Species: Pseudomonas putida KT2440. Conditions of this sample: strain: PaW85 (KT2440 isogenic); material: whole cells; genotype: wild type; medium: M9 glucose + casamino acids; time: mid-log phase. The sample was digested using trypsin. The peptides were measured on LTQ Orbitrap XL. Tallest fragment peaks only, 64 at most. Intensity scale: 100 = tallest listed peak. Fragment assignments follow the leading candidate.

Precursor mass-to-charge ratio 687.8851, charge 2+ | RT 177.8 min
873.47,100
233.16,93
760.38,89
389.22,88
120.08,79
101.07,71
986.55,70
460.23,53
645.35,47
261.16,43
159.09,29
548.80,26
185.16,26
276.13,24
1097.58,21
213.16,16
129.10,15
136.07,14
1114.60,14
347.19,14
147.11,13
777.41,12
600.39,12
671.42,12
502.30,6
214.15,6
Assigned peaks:
mz,ion
873.47,y(8)
233.16,a(2)
760.38,y(7)
389.22,b(3)
120.08,imm. F
101.07,imm. Q
986.55,y(9)
645.35,y(6)
261.16,b(2)
548.80,y(10)-H2O(2+)
276.13,FQ internal
1097.58,y(10)-NH3
129.10,y(1)-H2O
1114.60,y(10)
347.19,y(3)
147.11,y(1)
502.30,b(4)
Candidate sequences: {"LFQLLDGQLAEK": "99%"}
Modifications: none | Source protein: Tryptophan--tRNA ligase (trpS, Q88NA1) | Neutral mass: 1373.756 Da | Residues whose order the peaks leave open: L1-F2, G7-L9, A10-E11